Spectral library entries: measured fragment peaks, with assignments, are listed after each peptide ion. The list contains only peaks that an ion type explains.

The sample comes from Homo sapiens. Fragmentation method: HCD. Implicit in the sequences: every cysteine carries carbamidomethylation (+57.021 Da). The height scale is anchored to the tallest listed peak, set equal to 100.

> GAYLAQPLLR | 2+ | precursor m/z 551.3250
136.076	100	imm Y
175.119	15	y1
185.129	3	LA internal
200.103	4	AQ internal
211.144	5	PL internal
249.160	22	YL-28 internal
277.155	8	YL internal
288.205	3	y2
292.130	35	b3
313.188	4	LAQ internal
324.229	3	PLL internal
377.219	4	a4
405.214	4	b4
448.256	4	a5
476.251	3	b5
481.314	10	y4-17
498.341	59	y4
609.376	10	y5-17
626.400	25	y5
697.437	86	y6
810.521	24	y7
973.587	3	y8
Conf.: near certain, 99%

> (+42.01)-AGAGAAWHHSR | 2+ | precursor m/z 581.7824
110.073	21	imm H
114.056	9	b1
171.078	49	b2
175.121	22	y1
214.121	18	a3
242.116	39	b3
262.153	36	y2
299.137	100	b4
361.683	9	y5^2+
370.176	60	b5
397.200	11	y6^2+
399.213	61	y3
441.212	29	b6
461.229	39	y8^2+
496.749	24	y9^2+
525.258	48	y10^2+
536.276	65	y4
572.780	34	parent-18^2+
722.350	58	y5
764.350	17	b8
793.389	68	y6
864.421	9	y7
921.450	79	y8
Conf.: near certain, 99%

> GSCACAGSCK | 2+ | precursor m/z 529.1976
129.101	45	y1-18
130.085	14	y1-17
133.042	75	imm C(cam)
145.060	11	b2
147.112	21	y1
204.080	37	CA-28 internal
232.075	31	CA internal
248.070	14	SC internal
287.081	73	b3-18
289.096	11	CAG internal
289.133	13	y2-18
305.091	22	b3
307.143	65	y2
348.133	11	a4
358.118	16	b4-18
376.129	18	b4
392.105	16	CAC internal
394.175	37	y3
433.187	14	y4-18
451.196	77	y4
522.234	82	y5
664.254	12	y6-18
665.238	11	y6-17
682.264	100	y6
753.301	88	y7
913.331	18	y8
Conf.: near certain, 99%

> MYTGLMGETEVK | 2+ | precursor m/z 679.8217
129.103	6	y1-18
130.087	4	y1-17
136.076	25	imm Y
147.113	10	y1
231.098	10	ET internal
246.182	16	y2
247.108	4	YT-18 internal
254.151	5	TGL-18 internal
265.119	5	YT internal
267.117	100	a2
272.162	12	TGL internal
295.113	19	b2
318.113	4	MGE internal
357.217	3	y3-18
396.161	12	b3
417.163	4	GETE internal
476.276	19	y4
662.337	34	y6
793.378	51	y7
906.463	12	y8
963.484	25	y9
1064.531	43	y10
Conf.: near certain, 99%